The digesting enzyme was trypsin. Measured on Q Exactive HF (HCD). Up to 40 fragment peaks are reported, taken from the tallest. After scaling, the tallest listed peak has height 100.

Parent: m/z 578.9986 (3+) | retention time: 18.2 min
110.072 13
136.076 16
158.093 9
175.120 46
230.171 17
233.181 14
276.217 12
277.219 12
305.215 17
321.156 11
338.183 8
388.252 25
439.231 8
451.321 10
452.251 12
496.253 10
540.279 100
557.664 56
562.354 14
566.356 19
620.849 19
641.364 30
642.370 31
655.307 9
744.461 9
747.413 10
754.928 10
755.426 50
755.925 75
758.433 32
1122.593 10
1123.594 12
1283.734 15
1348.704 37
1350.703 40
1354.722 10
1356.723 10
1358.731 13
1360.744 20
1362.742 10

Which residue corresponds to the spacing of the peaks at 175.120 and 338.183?
The observed gap, 163.063, agrees with the residue mass of tyrosine (Y), 163.063.

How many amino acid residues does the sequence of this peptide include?
Number of residues: 9.

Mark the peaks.
136.08 (immonium Y), 158.09 (y1-NH3), 175.12 (y1), 305.22 (cleaved tag), 321.16 (y2-NH3), 338.18 (y2), 439.23 (y3), 452.25 (b1), 540.28 (y4), 557.66 (precursor-CH4SO(3+)), 642.37 (y8(2+)), 655.31 (y5), 744.46 (PVK[+304.2071]D internal), 1283.73 (y8)

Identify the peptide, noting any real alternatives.
[+304.2071]-M[+15.9949]PVK[+304.2071]DTTYR
Probability: 99%

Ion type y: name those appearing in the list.
y1, y2, y3, y4, y5 and y8.

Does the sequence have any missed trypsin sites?
1, C-terminal to K4.

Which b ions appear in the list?
b1.

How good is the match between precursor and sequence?
Error in ppm: +6.2 (calculated m/z 578.9950).